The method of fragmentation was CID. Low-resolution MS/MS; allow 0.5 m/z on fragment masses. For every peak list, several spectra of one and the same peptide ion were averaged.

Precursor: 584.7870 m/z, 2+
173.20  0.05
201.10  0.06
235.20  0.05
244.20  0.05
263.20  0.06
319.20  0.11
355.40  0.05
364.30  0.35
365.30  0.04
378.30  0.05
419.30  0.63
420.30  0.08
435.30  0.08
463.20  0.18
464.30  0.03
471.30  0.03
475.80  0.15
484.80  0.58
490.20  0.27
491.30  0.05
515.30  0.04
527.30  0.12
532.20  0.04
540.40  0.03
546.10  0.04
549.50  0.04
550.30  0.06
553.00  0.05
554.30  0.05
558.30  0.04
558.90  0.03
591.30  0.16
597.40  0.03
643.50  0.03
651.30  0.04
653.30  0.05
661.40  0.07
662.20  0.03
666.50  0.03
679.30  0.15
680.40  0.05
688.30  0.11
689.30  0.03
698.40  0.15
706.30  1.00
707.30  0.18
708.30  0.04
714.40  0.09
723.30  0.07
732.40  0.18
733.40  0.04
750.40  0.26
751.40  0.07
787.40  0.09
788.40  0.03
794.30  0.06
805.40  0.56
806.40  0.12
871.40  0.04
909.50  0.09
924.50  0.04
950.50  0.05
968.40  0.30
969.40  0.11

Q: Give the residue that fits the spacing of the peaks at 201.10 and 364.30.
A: The peaks are 163.20 apart, matching tyrosine (Y) with residue mass 163.06.

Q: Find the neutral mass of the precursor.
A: In daltons, 1167.559, from (m/z − 1.00728) × 2.

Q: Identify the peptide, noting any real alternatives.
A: {"SLYVDTAPM[+15.9949]R": "99%"}

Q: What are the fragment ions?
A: 173.20 [a2], 201.10 [b2], 364.30 [b3], 365.30 [b3 iso1], 419.30 [y3], 420.30 [y3 iso1], 435.30 [a4], 463.20 [b4], 464.30 [b4 iso1], 475.80 [y8-H2O^2+], 484.80 [y8^2+], 490.20 [y4], 491.30 [y4 iso1], 550.30 [a5], 591.30 [y5], 651.30 [a6], 661.40 [b6-H2O], 679.30 [b6], 680.40 [b6 iso1], 688.30 [y6-H2O], 706.30 [y6], 707.30 [y6 iso1], 732.40 [b7-H2O], 733.40 [b7-H2O iso1], 750.40 [b7], 751.40 [b7 iso1], 787.40 [y7-H2O], 805.40 [y7], 806.40 [y7 iso1], 950.50 [y8-H2O], 968.40 [y8], 969.40 [y8 iso1]

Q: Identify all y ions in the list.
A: y3, y4, y5, y6, y7 and y8.

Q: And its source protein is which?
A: PhoH-like protein (ybeZ, P0A9K3), residues 65 to 74.